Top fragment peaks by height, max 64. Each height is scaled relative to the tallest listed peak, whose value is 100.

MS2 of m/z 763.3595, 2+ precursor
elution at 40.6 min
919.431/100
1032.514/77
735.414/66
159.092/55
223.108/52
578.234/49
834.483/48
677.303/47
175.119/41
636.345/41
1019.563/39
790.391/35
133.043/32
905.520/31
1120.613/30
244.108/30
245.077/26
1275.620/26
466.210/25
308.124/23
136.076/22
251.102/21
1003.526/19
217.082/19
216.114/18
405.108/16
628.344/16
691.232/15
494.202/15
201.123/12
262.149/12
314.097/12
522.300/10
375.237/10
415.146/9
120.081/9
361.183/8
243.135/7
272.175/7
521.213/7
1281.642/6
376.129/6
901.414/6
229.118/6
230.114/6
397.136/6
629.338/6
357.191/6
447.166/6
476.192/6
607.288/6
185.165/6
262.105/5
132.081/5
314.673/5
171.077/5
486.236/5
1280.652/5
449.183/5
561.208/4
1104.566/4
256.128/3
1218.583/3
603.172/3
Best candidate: SYGWIEIVGC(+57.02)ADR
Probability correct: 99%
PTMs: carbamidomethylation on C10; Calculated monoisotopic mass: 1524.7031 Da; Share of listed intensity explained: 57%; Protein: Glycine--tRNA ligase (GARS1, P41250); Protein positions: 452-464; Precursor neutral mass: 1524.704 Da; Order not shown by the fragments: S1-Y2, A11-D12
Annotation:
175.119 → y1 +R
361.183 → y3 +AD
521.213 → y4 +C(+57.02)
578.234 → y5 +G
677.303 → y6 +V
790.391 → y7 +I
919.431 → y8 +E
1032.514 → y9 +I
1218.583 → y10 +W
1275.620 → y11 +G
251.102 → b2 +SY
308.124 → b3 +G
494.202 → b4 +W
607.288 → b5 +I
561.208 → y5-NH3
901.414 → y8-H2O
476.192 → b4-H2O
223.108 → a2
466.210 → a4
216.114 → int. GW-CO
243.135 → int. IE
244.108 → int. GW
357.191 → int. GWI
486.236 → int. GWIE
133.043 → imm(C(cam))
136.076 → imm(Y)
159.092 → imm(W)

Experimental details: organism=Homo sapiens. Cells lysed in 8 M urea, 50 mM NH4HCO3 and 5 mM IAA; sequential Lys-C/trypsin in-solution digestion; C18 Sep-Pak cleanup; 24 fractions; LC-MS/MS on Q Exactive; Mascot search against Swiss-Prot. Conditions of this sample: run type: fraction series; strain: Hep3B; material: cells; health: hepatocellular carcinoma; method: Q Exactive, data-dependent LC-MS/MS; fraction: fraction 9. Note that fragmentation was by HCD.